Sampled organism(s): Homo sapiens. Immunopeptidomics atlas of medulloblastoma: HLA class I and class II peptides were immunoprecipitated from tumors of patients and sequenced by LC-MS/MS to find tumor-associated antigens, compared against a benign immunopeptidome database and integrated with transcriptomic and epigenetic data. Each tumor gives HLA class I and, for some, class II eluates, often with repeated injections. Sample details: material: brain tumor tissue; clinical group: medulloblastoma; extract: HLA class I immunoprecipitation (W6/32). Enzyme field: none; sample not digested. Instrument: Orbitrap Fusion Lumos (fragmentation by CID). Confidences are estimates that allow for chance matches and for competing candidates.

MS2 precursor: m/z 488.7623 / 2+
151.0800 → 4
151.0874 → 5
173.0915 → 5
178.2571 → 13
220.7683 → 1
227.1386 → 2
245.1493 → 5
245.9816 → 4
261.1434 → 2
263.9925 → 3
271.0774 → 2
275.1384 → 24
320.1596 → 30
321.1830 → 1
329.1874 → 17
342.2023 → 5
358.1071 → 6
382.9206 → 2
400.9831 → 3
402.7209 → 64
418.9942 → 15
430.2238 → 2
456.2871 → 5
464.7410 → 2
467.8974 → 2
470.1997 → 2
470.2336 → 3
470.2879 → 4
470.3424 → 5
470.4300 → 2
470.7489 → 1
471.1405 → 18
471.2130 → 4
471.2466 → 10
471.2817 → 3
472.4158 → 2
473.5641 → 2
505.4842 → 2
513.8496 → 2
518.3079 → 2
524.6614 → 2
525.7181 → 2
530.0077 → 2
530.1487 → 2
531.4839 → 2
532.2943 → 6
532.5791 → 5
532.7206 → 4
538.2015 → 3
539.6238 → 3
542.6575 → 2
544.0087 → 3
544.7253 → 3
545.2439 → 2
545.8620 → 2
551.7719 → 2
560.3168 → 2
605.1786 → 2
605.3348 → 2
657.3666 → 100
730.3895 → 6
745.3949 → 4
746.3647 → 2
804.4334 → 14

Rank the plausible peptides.
* TAFPATRNV (probable)

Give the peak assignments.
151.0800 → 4 unknown
151.0874 → 5 unknown
173.0915 → 5 b2
178.2571 → 13 unknown
220.7683 → 1 unknown
227.1386 → 2 unknown
245.1493 → 5 unknown
245.9816 → 4 unknown
261.1434 → 2 unknown
263.9925 → 3 unknown
271.0774 → 2 unknown
275.1384 → 24 unknown
320.1596 → 30 b3
321.1830 → 1 unknown
329.1874 → 17 y6++
342.2023 → 5 unknown
358.1071 → 6 unknown
382.9206 → 2 unknown
400.9831 → 3 unknown
402.7209 → 64 y7++
418.9942 → 15 unknown
430.2238 → 2 b8++
456.2871 → 5 unknown
464.7410 → 2 unknown
467.8974 → 2 unknown
470.1997 → 2 unknown
470.2336 → 3 b5-H2O
470.2879 → 4 unknown
470.3424 → 5 unknown
470.4300 → 2 unknown
470.7489 → 1 unknown
471.1405 → 18 unknown
471.2130 → 4 unknown
471.2466 → 10 unknown
471.2817 → 3 unknown
472.4158 → 2 unknown
473.5641 → 2 unknown
505.4842 → 2 unknown
513.8496 → 2 unknown
518.3079 → 2 unknown
524.6614 → 2 unknown
525.7181 → 2 unknown
530.0077 → 2 unknown
530.1487 → 2 unknown
531.4839 → 2 unknown
532.2943 → 6 unknown
532.5791 → 5 unknown
532.7206 → 4 unknown
538.2015 → 3 unknown
539.6238 → 3 unknown
542.6575 → 2 unknown
544.0087 → 3 unknown
544.7253 → 3 unknown
545.2439 → 2 unknown
545.8620 → 2 unknown
551.7719 → 2 unknown
560.3168 → 2 y5
605.1786 → 2 unknown
605.3348 → 2 unknown
657.3666 → 100 y6
730.3895 → 6 unknown
745.3949 → 4 b7
746.3647 → 2 unknown
804.4334 → 14 y7

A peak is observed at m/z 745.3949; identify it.
What appears at m/z 745.3949 is b7, namely the first 7 residues (TAFPATR), charge 1+.

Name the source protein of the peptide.
ER membrane protein complex subunit 1 (EMC1, Q8N766), residues 650 to 658.

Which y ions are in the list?
y5, y6 and y7.